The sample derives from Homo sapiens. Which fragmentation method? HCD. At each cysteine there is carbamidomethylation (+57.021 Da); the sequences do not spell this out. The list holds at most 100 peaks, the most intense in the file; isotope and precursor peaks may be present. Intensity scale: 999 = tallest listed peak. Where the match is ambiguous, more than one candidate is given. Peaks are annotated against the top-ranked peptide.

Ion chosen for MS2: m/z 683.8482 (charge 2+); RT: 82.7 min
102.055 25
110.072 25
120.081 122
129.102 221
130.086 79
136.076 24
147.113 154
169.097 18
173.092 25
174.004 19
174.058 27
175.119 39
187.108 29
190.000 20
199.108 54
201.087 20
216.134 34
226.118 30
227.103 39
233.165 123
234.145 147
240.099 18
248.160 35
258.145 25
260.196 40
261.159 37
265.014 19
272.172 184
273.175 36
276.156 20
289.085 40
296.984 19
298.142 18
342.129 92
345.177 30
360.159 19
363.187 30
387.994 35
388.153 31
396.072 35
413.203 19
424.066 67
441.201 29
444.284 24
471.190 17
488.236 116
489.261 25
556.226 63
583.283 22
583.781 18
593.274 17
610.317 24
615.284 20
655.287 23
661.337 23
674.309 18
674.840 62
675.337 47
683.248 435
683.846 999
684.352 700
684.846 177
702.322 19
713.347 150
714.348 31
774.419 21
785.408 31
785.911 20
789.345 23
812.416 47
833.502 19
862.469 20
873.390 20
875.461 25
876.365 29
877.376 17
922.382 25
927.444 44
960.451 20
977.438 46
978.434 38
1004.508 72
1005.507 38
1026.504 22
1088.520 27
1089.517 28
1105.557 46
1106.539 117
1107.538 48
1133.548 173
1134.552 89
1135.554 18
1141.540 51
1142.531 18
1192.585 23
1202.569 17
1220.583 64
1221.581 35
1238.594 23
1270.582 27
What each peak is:
102.055 immonium E
120.081 immonium F
129.102 y1-H2O
130.086 y1-NH3
147.113 y1
216.134 y2-H2O
233.165 a2
234.145 y2
261.159 b2
345.177 y3-H2O
363.187 y3
593.274 y5
610.317 y10++
661.337 b5
674.840 parent-H2O++
675.337 parent-H2O++ M+1
683.846 parent++
684.352 parent++ M+1
774.419 b6
862.469 y7
875.461 b7
960.451 y8-NH3
1004.508 b8
1005.507 b8 M+1
1088.520 y9-H2O
1089.517 y9-NH3
1105.557 a9
1106.539 y9
1107.538 y9 M+1
1133.548 b9
1134.552 b9 M+1
1135.554 b9 M+2
1192.585 a10
1202.569 b10-H2O
1220.583 b10
1221.581 b10 M+1
Proposed peptide: FIEDRITEESK, probability 99%
Modifications: none | Error: +3.1 ppm | Matched intensity: 57% | From protein: N-alpha-acetyltransferase 25, NatB auxiliary subunit (NAA25, Q14CX7) | Protein positions: 305-315 | Residues whose order the peaks leave open: E3-D4